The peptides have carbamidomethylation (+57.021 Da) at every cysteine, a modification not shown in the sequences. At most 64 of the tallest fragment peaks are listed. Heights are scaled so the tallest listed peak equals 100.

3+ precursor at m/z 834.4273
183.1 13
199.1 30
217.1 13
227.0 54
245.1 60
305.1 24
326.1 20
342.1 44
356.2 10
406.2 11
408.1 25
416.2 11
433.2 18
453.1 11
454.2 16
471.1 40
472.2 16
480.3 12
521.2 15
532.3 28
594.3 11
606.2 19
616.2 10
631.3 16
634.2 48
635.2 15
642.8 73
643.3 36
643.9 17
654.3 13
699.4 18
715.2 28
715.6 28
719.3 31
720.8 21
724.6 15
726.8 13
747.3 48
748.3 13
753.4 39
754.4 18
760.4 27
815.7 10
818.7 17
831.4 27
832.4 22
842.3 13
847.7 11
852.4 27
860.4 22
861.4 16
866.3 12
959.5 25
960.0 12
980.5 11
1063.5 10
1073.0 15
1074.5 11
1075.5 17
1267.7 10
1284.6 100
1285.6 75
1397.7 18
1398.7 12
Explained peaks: y12 at 1284.6; y12 M+1 at 1285.6; y12 2+ at 642.8; b2 at 245.1; b2-H2O at 227.0; y20 3+ at 753.4; y5 at 532.3; y19 3+ at 715.6; y8 at 831.4; y7 at 760.4; y9 at 959.5; y3 at 305.1; y13 2+ or b6 at 699.4; y4 at 433.2; y13 at 1397.7; y6 at 631.3; y19 2+ at 1073.0; a2 or y4 2+ at 217.1; y13 M+1 at 1398.7; y9 2+ at 480.3; y17 2+ at 960.0; y11 2+ at 594.3; y10 at 1074.5; y8 2+ or y4-NH3 at 416.2; y19-H2O 2+ at 1063.5
Proposed sequence: EDLPEDEYLLPLDKAEVVQTGK
How sure: 99%
Molecular formula: C111H177N25O40 | Calculated monoisotopic mass: 2500.2585 Da | Precursor mass error: +0.6 ppm | Explained intensity: 48% | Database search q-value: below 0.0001 | From protein: Transketolase, central region (Tery_5078, Q10UU3) | Protein positions: 181-202 | Neutral mass: 2500.260 Da

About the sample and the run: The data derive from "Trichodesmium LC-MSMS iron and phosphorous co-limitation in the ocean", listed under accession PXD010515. The sample is from Trichodesmium erythraeum IMS101. Cleaved with trypsin. Run on Orbitrap Fusion. Fragment tolerance: 0.5 m/z.